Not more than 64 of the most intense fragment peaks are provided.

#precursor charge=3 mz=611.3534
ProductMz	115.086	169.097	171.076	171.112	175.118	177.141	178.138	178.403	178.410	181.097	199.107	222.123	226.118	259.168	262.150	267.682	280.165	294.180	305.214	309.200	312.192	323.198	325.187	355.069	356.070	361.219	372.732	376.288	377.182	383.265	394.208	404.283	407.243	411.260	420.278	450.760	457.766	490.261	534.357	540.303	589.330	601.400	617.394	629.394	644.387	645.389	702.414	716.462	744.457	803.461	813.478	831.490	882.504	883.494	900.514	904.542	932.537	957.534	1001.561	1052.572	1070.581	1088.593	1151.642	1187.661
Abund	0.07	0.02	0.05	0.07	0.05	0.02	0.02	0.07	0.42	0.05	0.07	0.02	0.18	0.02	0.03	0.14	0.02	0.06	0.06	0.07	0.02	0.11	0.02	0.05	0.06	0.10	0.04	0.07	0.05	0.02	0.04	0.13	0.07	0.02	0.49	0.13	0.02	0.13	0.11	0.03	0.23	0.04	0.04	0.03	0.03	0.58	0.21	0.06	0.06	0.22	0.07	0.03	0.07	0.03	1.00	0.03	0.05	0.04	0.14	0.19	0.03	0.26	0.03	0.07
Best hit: [+304.2071]-VP[+15.9949]QVSTPTLVEVSR
How sure: 0.70
Precursor neutral mass: 1831.038 Da
Fragment ions: 171.112 int TP-CO; 175.118 y1; 181.097 int TP-H2O; 199.107 int TP; 262.150 y2; 294.180 int PTL-H2O; 305.214 tag ion; 312.192 int PTL; 361.219 y3; 376.288 a1; 404.283 b1; 411.260 int PTLV; 450.760 y8++; 490.261 y4; 540.303 int PTLVE; 589.330 y5; 617.394 a3; 645.389 b3; 702.414 y6; 716.462 a4; 744.457 b4; 803.461 y7; 813.478 b5-H2O; 831.490 b5; 882.504 y8-H2O; 883.494 y8-NH3; 900.514 y8; 904.542 a6; 932.537 b6; 1001.561 y9; 1070.581 y10-H2O; 1088.593 y10; 1187.661 y11

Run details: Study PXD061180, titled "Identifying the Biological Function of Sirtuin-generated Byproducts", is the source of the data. The biological material was derived from Homo sapiens. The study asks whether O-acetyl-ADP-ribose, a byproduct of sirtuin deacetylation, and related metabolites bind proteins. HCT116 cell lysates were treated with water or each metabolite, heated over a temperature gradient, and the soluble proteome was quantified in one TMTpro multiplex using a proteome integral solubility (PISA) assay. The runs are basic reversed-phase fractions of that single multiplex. Sample details: strain: HCT116; material: cell lysate; extract: soluble fraction after 48-58 °C heat gradient; multiplexed treatments: water control, O-acetyl-ADP-ribose, ADP-ribose, nicotinamide, NAD, AMP (1 mM each). Protease: trypsin. Run on Orbitrap Fusion Lumos, fragmented with HCD.